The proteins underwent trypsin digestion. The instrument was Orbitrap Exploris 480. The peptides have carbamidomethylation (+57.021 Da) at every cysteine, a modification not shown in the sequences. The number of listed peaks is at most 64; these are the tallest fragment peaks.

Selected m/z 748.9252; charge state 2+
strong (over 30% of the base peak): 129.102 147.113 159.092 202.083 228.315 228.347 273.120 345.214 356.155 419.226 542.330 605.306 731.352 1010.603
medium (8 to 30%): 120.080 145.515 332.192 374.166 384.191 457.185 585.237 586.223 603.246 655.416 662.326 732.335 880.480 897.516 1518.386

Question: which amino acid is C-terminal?
Lysine, K.

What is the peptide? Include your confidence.
SNATILQNLPIGQK
Confidence: very strong
Other contenders: none

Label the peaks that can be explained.
y1-H2O: 129.10
y1: 147.11
b2: 202.08
b3: 273.12
y3: 332.19
b4-H2O: 356.16
b4: 374.17
y5: 542.33
y6: 655.42
y8-NH3: 880.48
y8: 897.52
y9: 1010.60

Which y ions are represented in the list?
y1, y3, y5, y6, y8 and y9.